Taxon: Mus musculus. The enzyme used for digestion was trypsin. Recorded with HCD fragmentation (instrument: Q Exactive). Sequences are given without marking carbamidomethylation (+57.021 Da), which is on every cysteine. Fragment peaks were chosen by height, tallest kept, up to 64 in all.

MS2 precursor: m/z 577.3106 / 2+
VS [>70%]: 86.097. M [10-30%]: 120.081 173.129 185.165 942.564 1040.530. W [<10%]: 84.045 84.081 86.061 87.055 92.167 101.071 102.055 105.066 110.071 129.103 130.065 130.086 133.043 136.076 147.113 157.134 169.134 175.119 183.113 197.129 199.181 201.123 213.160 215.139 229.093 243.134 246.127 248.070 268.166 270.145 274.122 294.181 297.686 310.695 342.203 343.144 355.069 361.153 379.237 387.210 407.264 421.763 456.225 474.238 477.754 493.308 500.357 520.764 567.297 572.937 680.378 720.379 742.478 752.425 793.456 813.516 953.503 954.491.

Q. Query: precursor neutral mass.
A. By the relation M = (m/z − 1.00728) × 2, M is 1152.607 Da.

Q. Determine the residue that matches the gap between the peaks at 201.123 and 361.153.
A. The residue matching the gap of 160.030 is cysteine (C) with carbamidomethylation, residue mass 160.031.

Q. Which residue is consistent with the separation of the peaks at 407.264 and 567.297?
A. Delta = 160.033; match: cysteine (C) with carbamidomethylation (residue mass 160.031).

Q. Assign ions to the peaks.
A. 84.08 = imm. K-NH3, 86.10 = imm. L/I, 120.08 = imm. F, 129.10 = y1-H2O, 130.09 = y1-NH3, 133.04 = imm. C(cam), 147.11 = y1, 173.13 = a2, 183.11 = b2-H2O, 201.12 = b2, 246.13 = internal CL-CO, 248.07 = internal SC, 274.12 = internal CL, 294.18 = y2, 343.14 = b3-H2O, 361.15 = b3, 407.26 = y3, 456.23 = b4-H2O, 474.24 = b4, 520.76 = y8++, 567.30 = y4, 680.38 = y5, 793.46 = y6, 953.50 = y7, 1040.53 = y8

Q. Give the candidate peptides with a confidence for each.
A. ISCLLCIFK [secure]

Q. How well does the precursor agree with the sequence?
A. Theoretical m/z 577.3090; mass error +2.7 ppm.

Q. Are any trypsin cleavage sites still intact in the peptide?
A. It has none.